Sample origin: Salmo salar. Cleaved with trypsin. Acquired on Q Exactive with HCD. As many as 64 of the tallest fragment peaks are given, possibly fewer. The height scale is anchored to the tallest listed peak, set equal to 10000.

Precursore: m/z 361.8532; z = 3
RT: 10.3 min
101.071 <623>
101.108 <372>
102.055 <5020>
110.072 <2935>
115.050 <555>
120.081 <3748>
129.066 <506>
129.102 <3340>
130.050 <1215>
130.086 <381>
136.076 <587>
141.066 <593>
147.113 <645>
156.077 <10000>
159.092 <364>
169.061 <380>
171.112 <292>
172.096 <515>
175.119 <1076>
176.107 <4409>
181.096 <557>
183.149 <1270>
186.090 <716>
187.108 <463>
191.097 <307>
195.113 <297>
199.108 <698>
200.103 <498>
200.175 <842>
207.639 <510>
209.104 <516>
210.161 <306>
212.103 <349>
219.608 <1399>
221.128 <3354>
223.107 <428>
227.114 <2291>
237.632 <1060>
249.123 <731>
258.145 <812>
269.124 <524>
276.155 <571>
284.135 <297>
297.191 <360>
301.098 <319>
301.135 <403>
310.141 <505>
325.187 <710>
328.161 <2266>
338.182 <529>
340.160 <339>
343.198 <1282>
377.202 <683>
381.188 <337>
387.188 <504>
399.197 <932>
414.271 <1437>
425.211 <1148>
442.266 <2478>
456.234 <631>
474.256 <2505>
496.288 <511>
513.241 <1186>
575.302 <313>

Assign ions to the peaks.
101.108 a1, 102.055 immonium E, 110.072 immonium H, 156.077 y1, 191.097 y4-H2O++, 200.103 y4++, 200.175 a2, 209.104 y2-H2O, 210.161 b2-H2O, 219.608 y5-H2O++, 227.114 y2, 325.187 b3-H2O, 328.161 y3, 343.198 b3, 381.188 y4-H2O, 399.197 y4, 414.271 a4, 442.266 b4, 513.241 y6

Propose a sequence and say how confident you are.
KVDVEGGATAH
Chance of being right: 0.99

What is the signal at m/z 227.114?
m/z 227.114 is labelled y2, which refers to the last 2 residues (AH), charge 1+.

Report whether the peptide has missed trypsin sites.
1 skipped, after K1.

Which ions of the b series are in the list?
b3 and b4.

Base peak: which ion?
It is y1 at m/z 156.077: the last residue (H), charge 1+.